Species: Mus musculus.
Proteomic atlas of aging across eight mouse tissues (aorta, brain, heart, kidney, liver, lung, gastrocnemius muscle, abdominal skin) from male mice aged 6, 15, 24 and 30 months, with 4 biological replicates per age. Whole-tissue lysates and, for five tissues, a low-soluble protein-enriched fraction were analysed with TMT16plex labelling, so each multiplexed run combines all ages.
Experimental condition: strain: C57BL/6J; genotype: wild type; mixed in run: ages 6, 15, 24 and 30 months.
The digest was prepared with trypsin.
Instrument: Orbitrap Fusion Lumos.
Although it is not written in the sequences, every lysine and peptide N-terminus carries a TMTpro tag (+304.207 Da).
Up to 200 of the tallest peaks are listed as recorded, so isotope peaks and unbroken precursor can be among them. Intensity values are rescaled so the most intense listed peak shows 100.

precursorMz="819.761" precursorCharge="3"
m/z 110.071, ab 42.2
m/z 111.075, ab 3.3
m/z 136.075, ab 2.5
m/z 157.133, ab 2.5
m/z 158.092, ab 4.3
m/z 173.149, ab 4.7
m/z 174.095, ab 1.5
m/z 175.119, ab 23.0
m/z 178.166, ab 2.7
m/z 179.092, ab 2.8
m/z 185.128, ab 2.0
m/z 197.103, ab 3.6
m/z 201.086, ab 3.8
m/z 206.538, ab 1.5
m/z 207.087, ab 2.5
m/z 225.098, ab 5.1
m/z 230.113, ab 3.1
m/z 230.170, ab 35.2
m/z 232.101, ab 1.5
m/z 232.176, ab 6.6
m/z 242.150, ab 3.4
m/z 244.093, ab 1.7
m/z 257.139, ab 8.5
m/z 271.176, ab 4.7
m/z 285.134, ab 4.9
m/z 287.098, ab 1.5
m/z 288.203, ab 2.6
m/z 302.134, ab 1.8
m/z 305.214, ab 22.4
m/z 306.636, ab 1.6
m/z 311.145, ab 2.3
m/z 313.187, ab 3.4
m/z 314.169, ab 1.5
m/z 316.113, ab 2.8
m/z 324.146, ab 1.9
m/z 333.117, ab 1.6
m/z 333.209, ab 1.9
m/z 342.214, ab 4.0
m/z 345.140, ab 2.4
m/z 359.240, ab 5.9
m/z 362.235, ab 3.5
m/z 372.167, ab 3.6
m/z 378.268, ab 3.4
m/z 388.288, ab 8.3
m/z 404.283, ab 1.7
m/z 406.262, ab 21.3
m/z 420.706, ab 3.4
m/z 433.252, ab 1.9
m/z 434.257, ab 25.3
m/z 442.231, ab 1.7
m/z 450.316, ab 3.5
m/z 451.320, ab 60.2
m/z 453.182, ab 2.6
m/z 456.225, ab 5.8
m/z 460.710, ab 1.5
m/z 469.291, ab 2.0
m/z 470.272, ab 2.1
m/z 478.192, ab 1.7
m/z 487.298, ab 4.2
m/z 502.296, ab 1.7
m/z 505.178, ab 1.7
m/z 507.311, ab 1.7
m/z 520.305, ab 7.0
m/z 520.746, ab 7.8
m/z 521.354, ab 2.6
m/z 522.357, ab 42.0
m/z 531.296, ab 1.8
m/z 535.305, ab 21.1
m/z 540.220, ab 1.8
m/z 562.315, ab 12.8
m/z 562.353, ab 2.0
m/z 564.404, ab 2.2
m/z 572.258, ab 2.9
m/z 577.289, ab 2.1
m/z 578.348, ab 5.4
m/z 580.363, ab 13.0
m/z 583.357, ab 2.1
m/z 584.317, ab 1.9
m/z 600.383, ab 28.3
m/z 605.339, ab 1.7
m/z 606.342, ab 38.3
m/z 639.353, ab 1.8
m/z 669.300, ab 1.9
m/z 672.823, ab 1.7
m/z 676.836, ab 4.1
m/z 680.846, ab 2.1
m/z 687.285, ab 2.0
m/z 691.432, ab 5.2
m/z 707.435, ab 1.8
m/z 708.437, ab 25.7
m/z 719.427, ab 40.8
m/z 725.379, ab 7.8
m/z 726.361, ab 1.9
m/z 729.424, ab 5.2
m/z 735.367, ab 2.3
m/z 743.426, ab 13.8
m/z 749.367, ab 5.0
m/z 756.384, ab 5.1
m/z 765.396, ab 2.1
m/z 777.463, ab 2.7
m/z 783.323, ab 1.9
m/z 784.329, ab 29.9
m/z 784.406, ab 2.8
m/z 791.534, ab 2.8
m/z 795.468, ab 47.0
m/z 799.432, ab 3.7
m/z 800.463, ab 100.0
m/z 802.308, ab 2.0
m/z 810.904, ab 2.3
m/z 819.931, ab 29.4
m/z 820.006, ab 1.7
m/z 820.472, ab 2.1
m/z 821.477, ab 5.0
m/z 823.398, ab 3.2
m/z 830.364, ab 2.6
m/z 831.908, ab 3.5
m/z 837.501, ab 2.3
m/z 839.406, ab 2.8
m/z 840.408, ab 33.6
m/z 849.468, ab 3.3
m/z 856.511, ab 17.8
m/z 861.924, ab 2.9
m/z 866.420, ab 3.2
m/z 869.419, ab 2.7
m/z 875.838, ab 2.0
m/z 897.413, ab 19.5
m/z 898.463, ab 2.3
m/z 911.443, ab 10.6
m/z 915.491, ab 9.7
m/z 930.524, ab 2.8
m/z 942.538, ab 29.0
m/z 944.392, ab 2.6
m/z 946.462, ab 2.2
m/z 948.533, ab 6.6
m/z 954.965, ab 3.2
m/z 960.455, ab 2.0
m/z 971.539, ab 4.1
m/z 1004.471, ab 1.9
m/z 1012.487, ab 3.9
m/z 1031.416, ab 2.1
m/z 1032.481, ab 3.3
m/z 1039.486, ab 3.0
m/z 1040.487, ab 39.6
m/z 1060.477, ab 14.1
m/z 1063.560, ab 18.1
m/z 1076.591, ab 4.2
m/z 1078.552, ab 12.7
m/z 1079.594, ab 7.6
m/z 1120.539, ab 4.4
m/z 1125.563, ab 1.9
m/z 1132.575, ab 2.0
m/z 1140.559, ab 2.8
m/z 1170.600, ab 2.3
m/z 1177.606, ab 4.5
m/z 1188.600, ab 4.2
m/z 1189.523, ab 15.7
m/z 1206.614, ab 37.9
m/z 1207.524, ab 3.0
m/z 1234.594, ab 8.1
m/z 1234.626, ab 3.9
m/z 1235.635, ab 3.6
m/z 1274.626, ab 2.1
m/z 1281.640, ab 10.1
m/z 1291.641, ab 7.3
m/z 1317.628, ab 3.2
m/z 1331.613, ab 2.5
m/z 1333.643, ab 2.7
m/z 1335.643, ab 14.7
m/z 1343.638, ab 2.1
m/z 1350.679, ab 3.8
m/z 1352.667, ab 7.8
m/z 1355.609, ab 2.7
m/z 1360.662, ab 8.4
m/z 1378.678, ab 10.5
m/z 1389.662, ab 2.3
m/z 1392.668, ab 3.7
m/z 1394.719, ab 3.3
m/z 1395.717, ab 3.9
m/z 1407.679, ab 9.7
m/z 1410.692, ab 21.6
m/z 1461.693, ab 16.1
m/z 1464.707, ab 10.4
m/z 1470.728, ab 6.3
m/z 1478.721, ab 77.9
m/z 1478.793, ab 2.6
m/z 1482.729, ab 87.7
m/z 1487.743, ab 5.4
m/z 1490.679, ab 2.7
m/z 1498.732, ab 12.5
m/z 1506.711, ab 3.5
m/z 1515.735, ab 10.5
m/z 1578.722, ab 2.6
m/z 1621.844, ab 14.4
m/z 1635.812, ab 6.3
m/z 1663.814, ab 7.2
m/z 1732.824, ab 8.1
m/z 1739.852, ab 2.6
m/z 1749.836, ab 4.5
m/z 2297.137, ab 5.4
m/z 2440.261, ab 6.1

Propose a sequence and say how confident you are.
TEAITQDNGGSHFSWAK
ID confidence: very high

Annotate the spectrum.
110.071 immonium H; 111.075 immonium H iso1; 287.098 int DNG; 305.214 cleaved tag; 314.169 int EAI; 345.140 int TQD; 372.167 int SHF; 378.268 a(1); 406.262 b(1); 451.320 y(1); 507.311 a(2); 522.357 y(2); 531.296 y(6)-H2O++; 535.305 b(2); 578.348 a(3); 606.342 b(3); 691.432 a(4); 708.437 y(3); 719.427 b(4); 749.367 b(12)-H2O++; 777.463 y(4)-H2O; 795.468 y(4); 823.398 b(13)-NH3++; 831.908 b(13)++; 866.420 b(14)-H2O++; 930.524 b(6)-H2O; 942.538 y(5); 948.533 b(6); 1063.560 b(7); 1079.594 y(6); 1177.606 b(8); 1206.614 y(8)-NH3; 1234.626 b(9); 1235.635 b(9) iso1; 1274.626 b(10)-NH3; 1291.641 b(10); 1350.679 a(11); 1360.662 b(11)-H2O; 1378.678 b(11); 1394.719 y(10); 1395.717 y(10) iso1; 1487.743 a(12); 1515.735 b(12); 1732.824 b(14)-NH3; 1749.836 b(14)

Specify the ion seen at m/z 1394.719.
At m/z 1394.719 the ion is y(10), which denotes the last 10 residues (NGGSHFSWAK), charge 1+.

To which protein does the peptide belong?
Probable D-lactate dehydrogenase, mitochondrial (Ldhd, Q7TNG8), residues 319 to 335.

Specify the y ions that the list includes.
y1, y2, y3, y4, y5, y6 and y10.